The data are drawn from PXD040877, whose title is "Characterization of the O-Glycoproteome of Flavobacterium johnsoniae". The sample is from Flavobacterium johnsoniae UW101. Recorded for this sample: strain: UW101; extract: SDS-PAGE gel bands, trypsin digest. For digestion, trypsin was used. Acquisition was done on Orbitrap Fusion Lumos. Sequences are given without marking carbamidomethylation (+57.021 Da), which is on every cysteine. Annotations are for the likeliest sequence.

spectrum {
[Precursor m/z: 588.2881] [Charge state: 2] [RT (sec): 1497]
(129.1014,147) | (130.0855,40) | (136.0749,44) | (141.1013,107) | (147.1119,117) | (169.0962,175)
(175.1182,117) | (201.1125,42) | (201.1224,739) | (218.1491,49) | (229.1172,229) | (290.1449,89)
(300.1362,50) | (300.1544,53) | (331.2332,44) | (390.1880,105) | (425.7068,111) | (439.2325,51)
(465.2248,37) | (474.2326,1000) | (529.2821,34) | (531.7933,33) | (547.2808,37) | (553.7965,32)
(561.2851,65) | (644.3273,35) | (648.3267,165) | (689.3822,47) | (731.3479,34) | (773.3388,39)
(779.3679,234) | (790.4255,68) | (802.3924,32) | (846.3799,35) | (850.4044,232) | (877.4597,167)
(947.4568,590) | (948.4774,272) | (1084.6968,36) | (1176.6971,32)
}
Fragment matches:
y8++	474.2326
a2	201.1224
y8	947.4568
y6	779.3679
y7	850.4044
b2	229.1172
PA internal	169.0962
y5	648.3267
y1	175.1182
y7++	425.7068
PA-CO internal	141.1013
y6++	390.1880
y2	290.1449
PAM internal	300.1362
y8-H2O++	465.2248
y4	547.2808
Call: DIPAMTKEDR
Assignment confidence: very high
Formula: C48H82N14O18S
Precursor error: -3.0 ppm
Intensity explained: 72%
Backbone bonds with an ion: 7 of 9
Species: Flavobacterium johnsoniae
Measured neutral mass: 1174.562 Da
Apparently also in the isolation window: DLASTKDDLAK (2+, m/z 588.81): y1 147.1119, y2 218.1491, b3 300.1544, y3 331.2332, y5 561.2851, y6 689.3822, y7 790.4255, b8 846.3799, y8 877.4597